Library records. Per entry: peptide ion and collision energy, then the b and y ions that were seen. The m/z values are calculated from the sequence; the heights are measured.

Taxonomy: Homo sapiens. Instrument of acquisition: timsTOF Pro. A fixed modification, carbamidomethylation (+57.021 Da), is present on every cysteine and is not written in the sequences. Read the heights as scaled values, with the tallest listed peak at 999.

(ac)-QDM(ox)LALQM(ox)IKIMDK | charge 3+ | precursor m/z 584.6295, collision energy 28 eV
546.223 338 b4+
634.359 324 y5+
660.375 999 y11++
747.443 676 y6+
1005.438 169 b8+
1022.537 127 y8+
1118.522 506 b9+

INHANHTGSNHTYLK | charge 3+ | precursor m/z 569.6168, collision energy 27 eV
365.193 558 b3+
423.260 697 y3+
510.759 999 y9++
550.273 465 b5+
592.271 941 b11++
642.795 360 b12++
671.829 639 y12++
797.379 523 y14++
862.442 105 y7+
919.463 441 y8+
1020.511 523 y9+

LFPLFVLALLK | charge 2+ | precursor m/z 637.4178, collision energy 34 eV
260.197 999 y2+
358.213 210 b3+
373.281 759 y3+
444.318 410 y4+
471.297 260 b4+
557.402 190 y5+
656.471 250 y6+
803.539 589 y7+
916.623 90 y8+
1013.676 280 y9+

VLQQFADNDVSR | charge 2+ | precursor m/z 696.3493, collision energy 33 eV
262.151 490 y2+
341.218 666 b3+
361.219 654 y3+
469.277 230 b4+
476.246 230 y4+
590.289 999 y5+
616.345 109 b5+
687.382 400 b6+
705.316 309 y6+
776.353 642 y7+
923.422 533 y8+
1031.479 133 b9+
1051.480 297 y9+
1179.539 121 y10+
1292.623 266 y11+

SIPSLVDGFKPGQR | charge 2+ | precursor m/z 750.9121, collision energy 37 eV
298.176 749 b3+
385.208 718 b4+
457.252 718 y4+
585.347 312 y5+
732.415 718 y6+
789.437 999 y7+
904.464 578 y8+
1003.532 156 y9+
1300.701 780 y12+

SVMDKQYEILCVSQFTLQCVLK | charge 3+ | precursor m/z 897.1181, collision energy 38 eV
318.148 317 b3+
359.265 306 y3+
491.221 494 b8++
519.296 223 y4+
547.763 964 b9++
568.810 999 y9++
604.305 423 b10++
612.326 835 y10++
647.354 529 y5+
684.320 928 b11++
733.855 905 b12++
741.876 270 y12++
760.439 306 y6+
852.392 306 b7+
861.486 905 y7+
914.934 635 b15++
965.458 447 b16++
981.435 294 b8+
1008.555 905 y8+
1094.519 423 b9+
1136.613 529 y9+
1207.603 223 b10+
1223.645 317 y10+
1252.123 212 y20++
1272.121 153 b21++
1322.714 235 y11+
1466.702 129 b12+
1482.744 106 y12+
1595.828 129 y13+

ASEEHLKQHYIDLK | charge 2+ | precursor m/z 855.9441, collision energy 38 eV
260.197 587 y2+
488.308 391 y4+
554.221 412 b5+
651.371 608 y5+
667.305 999 b6+
788.430 93 y6+
795.400 546 b7+
923.458 93 b8+
1044.584 237 y8+
1060.517 185 b9+
1157.668 103 y9+
1294.727 93 y10+
1336.664 93 b11+
1423.769 237 y11+
1451.691 649 b12+

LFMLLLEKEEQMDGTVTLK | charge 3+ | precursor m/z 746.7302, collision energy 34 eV
261.160 999 b2+
392.200 988 b3+
460.313 234 y4+
496.758 521 y9++
505.284 106 b4+
733.409 425 y7+
754.369 531 y13++
810.904 723 b13++
810.911 96 y14++
867.453 819 y15++
923.995 531 y16++
989.515 96 y17++
992.508 372 y9+
1063.050 808 y18++
1246.675 106 b10+
1250.593 213 y11+

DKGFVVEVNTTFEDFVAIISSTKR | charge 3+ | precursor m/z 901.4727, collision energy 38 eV
448.219 131 b4+
547.287 315 b5+
578.326 250 y5+
618.851 999 y11++
669.340 250 b12++
691.410 263 y6+
775.398 276 b7+
804.494 986 y7+
874.467 118 b8+
875.531 526 y8+
914.976 118 y16++
974.599 118 y9+
988.510 118 b9+
1078.565 263 y19++

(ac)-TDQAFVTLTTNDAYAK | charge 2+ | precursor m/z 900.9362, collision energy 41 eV
259.092 170 b2+
381.213 189 y3+
387.151 365 b3+
452.250 95 y4+
458.188 999 b4+
567.277 185 y5+
605.257 639 b5+
681.320 284 y6+
704.325 223 b6+
782.368 289 y7+
805.373 43 b7+
883.416 284 y8+
918.457 118 b8+
996.500 99 y9+
1019.504 275 b9+
1097.547 218 y10+
1196.616 109 y11+
1343.684 246 y12+
1414.721 133 y13+

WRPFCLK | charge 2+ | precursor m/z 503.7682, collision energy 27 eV
343.188 338 b2+
420.228 602 y3+
567.296 264 y4+
587.309 999 b4+
664.349 367 y5+
747.340 808 b5+
820.450 455 y6+
860.424 514 b6+

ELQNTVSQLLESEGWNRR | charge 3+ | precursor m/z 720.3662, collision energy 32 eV
517.244 480 y8++
586.283 440 b5+
630.328 453 y10++
688.364 959 y5+
737.873 946 y12++
787.408 533 y13++
837.932 120 y14++
894.953 759 y15++
958.982 999 y16++

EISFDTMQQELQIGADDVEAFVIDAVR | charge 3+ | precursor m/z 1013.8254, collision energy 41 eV
460.251 462 y4+
573.336 999 y5+
592.261 591 b5+
672.404 623 y6+
693.309 118 b6+
795.412 344 y15++
819.472 666 y7+
824.349 559 b7+
890.509 634 y8+
915.983 226 y17++
952.408 226 b8+
980.505 601 y18++
1019.552 655 y9+
1044.534 118 y19++
1080.467 537 b9+
1108.563 279 y20++
1209.509 354 b10+
1233.647 279 y11+
1322.593 247 b11+
1348.674 226 y12+
1419.711 419 y13+
1450.652 451 b12+
1476.733 440 y14+
1563.736 419 b13+
1589.817 236 y15+
1620.757 204 b14+